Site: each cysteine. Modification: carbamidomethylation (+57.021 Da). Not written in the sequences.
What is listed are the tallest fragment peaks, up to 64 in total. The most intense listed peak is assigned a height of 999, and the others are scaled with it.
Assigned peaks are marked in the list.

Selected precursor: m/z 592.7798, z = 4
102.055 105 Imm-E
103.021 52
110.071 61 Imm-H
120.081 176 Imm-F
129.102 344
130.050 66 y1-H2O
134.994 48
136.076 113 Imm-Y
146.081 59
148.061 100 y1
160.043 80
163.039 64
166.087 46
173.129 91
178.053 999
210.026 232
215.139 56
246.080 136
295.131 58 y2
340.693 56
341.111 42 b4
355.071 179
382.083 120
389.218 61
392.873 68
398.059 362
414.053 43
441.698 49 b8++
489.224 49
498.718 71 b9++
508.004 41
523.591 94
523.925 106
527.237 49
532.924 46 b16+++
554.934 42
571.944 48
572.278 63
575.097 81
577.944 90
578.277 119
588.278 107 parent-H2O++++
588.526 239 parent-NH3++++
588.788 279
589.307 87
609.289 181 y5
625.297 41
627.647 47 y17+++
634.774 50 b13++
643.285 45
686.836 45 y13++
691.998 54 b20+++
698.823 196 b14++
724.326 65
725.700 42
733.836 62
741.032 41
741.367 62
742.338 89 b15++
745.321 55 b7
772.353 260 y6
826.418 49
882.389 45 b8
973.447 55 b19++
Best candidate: (pyro)-QGGDFTRHNGTGGKSIYGEKFE - almost certain
Elemental formula: C103H150N30O35; Calculated monoisotopic mass: 2367.0880 Da; Mass error: +0.9 ppm; Matched intensity: 33%; Bonds covered: 13 of 21; Protein match: Peptidyl-prolyl cis-trans isomerase A (PPIA, P62937); Protein positions: 63-84; Neutral mass: 2367.090 Da; Residues the ladder does not order: Q1-D4, T6-R7, G10-G13, G18-E19

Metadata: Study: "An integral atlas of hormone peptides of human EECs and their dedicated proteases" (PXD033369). The sample was prepared from Homo sapiens. Conditions of this sample: genotype: CPE knockout. No protease was used to prepare these peptides. What were the spectra measured on? Orbitrap Exploris 480.